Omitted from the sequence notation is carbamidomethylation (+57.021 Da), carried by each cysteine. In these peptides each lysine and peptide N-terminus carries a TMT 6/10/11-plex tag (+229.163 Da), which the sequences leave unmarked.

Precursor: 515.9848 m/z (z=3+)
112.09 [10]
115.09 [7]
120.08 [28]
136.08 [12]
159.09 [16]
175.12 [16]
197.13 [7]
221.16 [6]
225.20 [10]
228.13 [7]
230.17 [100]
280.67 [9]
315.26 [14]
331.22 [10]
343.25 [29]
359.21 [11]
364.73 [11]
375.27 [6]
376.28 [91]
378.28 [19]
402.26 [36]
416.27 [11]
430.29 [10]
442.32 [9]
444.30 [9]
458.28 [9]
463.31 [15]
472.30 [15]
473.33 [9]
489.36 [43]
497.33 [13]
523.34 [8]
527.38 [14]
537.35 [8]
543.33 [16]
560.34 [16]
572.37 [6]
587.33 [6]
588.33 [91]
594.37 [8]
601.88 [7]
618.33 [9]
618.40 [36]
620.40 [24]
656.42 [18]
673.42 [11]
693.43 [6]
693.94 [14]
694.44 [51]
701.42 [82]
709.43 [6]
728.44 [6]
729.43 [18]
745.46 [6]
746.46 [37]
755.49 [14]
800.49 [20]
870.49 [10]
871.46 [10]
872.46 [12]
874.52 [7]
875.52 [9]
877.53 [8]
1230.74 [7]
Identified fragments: y1 +K (376.28) | y2 +L (489.36) | y3 +E (618.40) | y4 +Q (746.46) | b1 +T (331.22) | b2 +A (402.26) | b3 +W (588.33) | b4 +L (701.42) | b5 +V (800.49) | y4-H2O (728.44) | y4-NH3 (729.43) | y4-H2O 2+ (364.73) | a3 (560.34) | a4 (673.42) | int VQ (228.13) | immonium W (159.09) | cleaved tag (230.17)
Suggested sequence: TAWLVQELK (prob. 99%)
Mods: only the fixed ones
Chemical formula: C67[13C]8H122N14[15N]2O18
Theoretical neutral mass: 1544.9332 Da
Matched intensity: 53%
Backbone bonds with an ion: 8 of 8
Precursor neutral mass: 1544.933 Da
Order not fixed by the main ion series: none

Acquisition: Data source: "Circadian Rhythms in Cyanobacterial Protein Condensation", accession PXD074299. The sample was obtained from Synechococcus elongatus PCC 7942 = FACHB-805. Recorded for this sample: strain: PCC 7942; time: dusk; extract: insoluble pellet fraction. The digesting enzyme was trypsin. Note that the data were acquired on Orbitrap Fusion Lumos with HCD fragmentation.